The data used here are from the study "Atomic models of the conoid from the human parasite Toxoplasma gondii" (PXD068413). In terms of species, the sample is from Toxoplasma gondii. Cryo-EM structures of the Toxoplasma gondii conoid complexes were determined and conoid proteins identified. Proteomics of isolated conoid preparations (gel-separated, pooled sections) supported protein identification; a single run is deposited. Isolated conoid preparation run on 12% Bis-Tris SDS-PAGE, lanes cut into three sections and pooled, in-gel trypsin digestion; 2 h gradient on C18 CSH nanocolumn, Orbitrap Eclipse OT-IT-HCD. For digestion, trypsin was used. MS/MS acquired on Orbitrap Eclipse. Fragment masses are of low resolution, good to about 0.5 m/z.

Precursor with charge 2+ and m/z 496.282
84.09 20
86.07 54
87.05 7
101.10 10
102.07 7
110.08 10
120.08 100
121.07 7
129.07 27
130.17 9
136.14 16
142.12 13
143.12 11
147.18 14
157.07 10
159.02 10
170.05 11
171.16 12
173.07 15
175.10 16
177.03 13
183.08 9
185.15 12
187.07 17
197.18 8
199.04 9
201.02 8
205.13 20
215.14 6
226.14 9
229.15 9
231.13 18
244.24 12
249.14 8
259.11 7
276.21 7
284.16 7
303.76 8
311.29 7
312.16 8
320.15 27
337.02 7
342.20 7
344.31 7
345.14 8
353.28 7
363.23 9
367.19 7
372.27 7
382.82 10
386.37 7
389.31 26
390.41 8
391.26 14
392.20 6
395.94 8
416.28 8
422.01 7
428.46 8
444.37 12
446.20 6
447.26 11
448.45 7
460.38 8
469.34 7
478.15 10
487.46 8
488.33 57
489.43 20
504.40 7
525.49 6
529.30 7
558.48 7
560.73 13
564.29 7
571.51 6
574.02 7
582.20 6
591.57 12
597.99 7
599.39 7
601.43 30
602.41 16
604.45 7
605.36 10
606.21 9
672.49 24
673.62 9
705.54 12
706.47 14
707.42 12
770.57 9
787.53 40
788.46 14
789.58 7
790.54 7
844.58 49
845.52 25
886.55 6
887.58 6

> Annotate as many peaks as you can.
y1 at 175.10, y2 at 276.21, y3 at 389.31, y4 at 488.33, y5 at 601.43, y6 at 672.49, y7 at 787.53, y8 at 844.58, b2 at 205.13, b3 at 320.15, b4 at 391.26, b5 at 504.40, y2-NH3 at 259.11, y3-NH3 at 372.27, b2-H2O at 187.07, p-H2O^2 at 487.46, immonium L/I at 86.07, y3+i at 390.41, y4+i at 489.43, y6+i at 673.62, y7+i at 788.46, y8+i at 845.52

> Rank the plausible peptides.
FGDAIVLTR
How sure: high, 99%
Alternative assignments: none close

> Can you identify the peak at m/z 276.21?
The ion y2 gives the peak at m/z 276.21; it corresponds to the last 2 residues (TR), charge 1+.

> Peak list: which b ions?
b2, b3, b4 and b5.

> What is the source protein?
Translation initiation factor eIF2B subunit gamma (TGME49_216260, A0A125YNU3), residues 79 to 87.

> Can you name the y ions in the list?
y1, y2, y3, y4, y5, y6, y7 and y8.